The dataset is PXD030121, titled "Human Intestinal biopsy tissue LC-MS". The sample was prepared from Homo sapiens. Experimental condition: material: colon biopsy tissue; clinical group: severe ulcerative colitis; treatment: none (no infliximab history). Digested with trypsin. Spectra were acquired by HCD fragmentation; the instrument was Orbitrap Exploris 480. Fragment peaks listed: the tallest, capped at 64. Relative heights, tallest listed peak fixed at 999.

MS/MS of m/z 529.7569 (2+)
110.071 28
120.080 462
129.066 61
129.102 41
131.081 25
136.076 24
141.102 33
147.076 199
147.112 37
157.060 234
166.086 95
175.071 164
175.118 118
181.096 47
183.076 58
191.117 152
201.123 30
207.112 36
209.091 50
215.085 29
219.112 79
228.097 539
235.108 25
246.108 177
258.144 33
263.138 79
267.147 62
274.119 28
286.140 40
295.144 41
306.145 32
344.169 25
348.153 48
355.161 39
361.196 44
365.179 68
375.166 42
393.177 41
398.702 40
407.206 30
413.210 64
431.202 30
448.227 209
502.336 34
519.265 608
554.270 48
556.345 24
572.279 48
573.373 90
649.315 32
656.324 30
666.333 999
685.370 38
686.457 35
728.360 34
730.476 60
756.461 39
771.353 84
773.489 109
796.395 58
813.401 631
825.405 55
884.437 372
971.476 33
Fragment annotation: 175.118 [y_1], 361.196 [y_2], 448.227 [y_3], 519.265 [y_4], 666.333 [y_5], 813.401 [y_6], 407.206 [y_6++], 884.437 [y_7], 971.476 [y_8], 175.071 [b_2], 246.108 [b_3], 393.177 [b_4], 344.169 [y_2-NH3], 431.202 [y_3-NH3], 157.060 [b_2-H2O], 228.097 [b_3-H2O], 375.166 [b_4-H2O], 147.076 [a_2], 365.179 [a_4], 191.117 [internal AF-CO], 219.112 [internal AF], 267.147 [internal FF-CO], 274.119 [internal SW], 295.144 [internal FF], 306.145 [internal SAF], 120.080 [imm. F]
Best candidate: SSAFFASWR (confidence 99%)
Mods: none; Elemental formula: C50H67N13O13; Calculated mass: 1057.4981 Da; Explained intensity: 75%; Taxon: Homo sapiens; Order taken from the database: none